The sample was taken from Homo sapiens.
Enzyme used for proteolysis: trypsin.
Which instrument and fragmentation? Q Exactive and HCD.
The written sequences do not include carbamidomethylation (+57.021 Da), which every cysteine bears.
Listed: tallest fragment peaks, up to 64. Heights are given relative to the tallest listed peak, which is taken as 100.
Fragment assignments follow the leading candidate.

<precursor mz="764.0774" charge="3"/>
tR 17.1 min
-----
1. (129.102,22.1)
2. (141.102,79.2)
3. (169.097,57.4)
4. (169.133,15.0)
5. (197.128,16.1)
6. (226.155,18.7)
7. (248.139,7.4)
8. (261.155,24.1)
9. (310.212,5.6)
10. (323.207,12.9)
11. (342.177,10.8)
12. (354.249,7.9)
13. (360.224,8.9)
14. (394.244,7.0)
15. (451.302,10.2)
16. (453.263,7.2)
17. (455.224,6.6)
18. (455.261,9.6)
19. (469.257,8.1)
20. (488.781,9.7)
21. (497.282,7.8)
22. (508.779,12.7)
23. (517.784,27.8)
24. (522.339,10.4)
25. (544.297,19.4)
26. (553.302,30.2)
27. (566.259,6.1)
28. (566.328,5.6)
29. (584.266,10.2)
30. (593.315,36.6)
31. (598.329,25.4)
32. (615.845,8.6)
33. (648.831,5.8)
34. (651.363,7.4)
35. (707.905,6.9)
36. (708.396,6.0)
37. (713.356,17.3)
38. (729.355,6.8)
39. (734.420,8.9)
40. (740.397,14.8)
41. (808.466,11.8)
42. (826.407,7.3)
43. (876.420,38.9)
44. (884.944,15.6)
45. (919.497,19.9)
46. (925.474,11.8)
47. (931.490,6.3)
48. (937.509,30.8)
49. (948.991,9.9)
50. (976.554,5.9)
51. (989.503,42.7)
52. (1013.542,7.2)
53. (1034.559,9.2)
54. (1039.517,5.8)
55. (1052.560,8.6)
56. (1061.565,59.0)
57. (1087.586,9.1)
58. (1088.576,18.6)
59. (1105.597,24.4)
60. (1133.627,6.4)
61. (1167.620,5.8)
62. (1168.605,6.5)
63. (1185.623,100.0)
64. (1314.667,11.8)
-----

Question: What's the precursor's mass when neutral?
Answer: Mass (neutral) 2289.210 Da, computed as (m/z − 1.00728) × 3.

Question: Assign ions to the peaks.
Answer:
- 129.102: y1-H2O
- 141.102: a2
- 169.097: b2
- 169.133: int. PV-CO
- 197.128: int. PV
- 226.155: int. PK
- 248.139: b3-H2O
- 261.155: y2
- 310.212: int. PVL
- 323.207: int. PPK
- 354.249: int. PKK
- 360.224: y3
- 394.244: b4
- 451.302: int. PPKK
- 455.224: int. KPDN
- 488.781: b9²⁺
- 497.282: y4
- 522.339: b5
- 544.297: b10-H2O²⁺
- 553.302: b10²⁺
- 566.328: int. PKKPD
- 584.266: int. PDNKE
- 593.315: y10²⁺
- 598.329: y5
- 648.831: y11-H2O²⁺
- 651.363: b12²⁺
- 707.905: b13²⁺
- 713.356: y6
- 734.420: b7
- 740.397: y19³⁺
- 876.420: y7
- 884.944: y15²⁺
- 948.991: y16²⁺
- 976.554: b9
- 989.503: y8
- 1052.560: y18-H2O²⁺
- 1061.565: y18²⁺
- 1087.586: b10-H2O
- 1088.576: y9
- 1105.597: b10
- 1167.620: y10-H2O
- 1168.605: y10-NH3
- 1185.623: y10
- 1314.667: y11

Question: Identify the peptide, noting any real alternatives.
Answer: {"APPKKPDNKEPVLYDTHVNK": "99%"}